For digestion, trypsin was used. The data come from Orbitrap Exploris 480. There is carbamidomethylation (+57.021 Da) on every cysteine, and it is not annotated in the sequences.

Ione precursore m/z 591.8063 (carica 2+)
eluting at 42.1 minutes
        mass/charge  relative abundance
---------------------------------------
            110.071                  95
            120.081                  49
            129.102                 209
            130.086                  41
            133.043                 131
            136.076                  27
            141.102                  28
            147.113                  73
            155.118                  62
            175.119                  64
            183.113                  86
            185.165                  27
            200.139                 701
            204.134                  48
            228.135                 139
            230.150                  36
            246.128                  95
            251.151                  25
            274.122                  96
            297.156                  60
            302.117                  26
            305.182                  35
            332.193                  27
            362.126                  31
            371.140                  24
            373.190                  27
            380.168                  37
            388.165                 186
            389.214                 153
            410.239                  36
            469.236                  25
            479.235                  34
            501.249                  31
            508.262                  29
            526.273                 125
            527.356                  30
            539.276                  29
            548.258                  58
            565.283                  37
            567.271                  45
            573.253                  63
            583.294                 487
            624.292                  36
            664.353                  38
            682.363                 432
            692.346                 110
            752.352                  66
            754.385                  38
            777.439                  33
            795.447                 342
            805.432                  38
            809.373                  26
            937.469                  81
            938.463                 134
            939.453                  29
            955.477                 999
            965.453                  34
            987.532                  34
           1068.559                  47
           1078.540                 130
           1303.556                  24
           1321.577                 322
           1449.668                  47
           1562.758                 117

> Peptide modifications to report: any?
None.

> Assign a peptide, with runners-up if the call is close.
NICLVGHGGAGK
Confidence: 0.99

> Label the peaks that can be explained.
immonium H	110.071
y1-H2O	129.102
y1-NH3	130.086
immonium C(cam)	133.043
y1	147.113
a2	200.139
y2	204.134
b2	228.135
IC-CO internal	246.128
IC internal	274.122
y4	332.193
b3-NH3	371.140
CLV internal	373.190
b3	388.165
y5	389.214
b4	501.249
y6	526.273
y7	583.294
y8	682.363
y9	795.447
y10	955.477
y11	1068.559